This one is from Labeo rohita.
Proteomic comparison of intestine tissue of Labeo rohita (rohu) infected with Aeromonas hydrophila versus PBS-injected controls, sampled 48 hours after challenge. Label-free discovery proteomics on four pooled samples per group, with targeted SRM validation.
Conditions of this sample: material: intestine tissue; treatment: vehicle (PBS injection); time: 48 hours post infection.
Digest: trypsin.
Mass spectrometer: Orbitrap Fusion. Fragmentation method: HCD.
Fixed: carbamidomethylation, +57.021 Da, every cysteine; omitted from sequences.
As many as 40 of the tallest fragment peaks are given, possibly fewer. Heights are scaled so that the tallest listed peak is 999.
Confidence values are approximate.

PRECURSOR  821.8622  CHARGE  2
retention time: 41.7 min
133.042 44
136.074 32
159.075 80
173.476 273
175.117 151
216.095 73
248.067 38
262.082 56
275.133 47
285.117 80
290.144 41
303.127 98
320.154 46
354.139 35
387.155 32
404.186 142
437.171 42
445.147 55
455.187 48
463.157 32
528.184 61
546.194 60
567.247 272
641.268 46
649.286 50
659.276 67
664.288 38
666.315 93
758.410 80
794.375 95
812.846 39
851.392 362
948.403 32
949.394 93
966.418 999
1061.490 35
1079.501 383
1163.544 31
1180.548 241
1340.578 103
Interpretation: TGGSCTLDGQVYNDR - 99%
Elemental formula: C65H103N21O27S | Calculated mass: 1641.7053 Da | Precursor error: +2.8 ppm | Explained intensity: 85% | Cleavages seen: 13 of 14 | Precursor neutral mass: 1641.710 Da
Peaks accounted for: [(133.042, "Imm-C(cam)"), (136.074, "Imm-Y"), (159.075, "b2"), (175.117, "y1"), (216.095, "b3"), (248.067, "int. SC"), (262.082, "int. CT"), (275.133, "a4"), (285.117, "b4-H2O"), (290.144, "y2"), (303.127, "b4"), (387.155, "y3-NH3"), (404.186, "y3"), (445.147, "b5-H2O"), (463.157, "b5"), (546.194, "b6-H2O"), (567.247, "y4"), (649.286, "y5-NH3"), (659.276, "b7-H2O"), (666.315, "y5"), (794.375, "y6"), (812.846, "p-H2O^2"), (851.392, "y7"), (948.403, "y8-H2O"), (949.394, "y8-NH3"), (966.418, "y8"), (1061.490, "y9-H2O"), (1079.501, "y9"), (1180.548, "y10"), (1340.578, "y11")]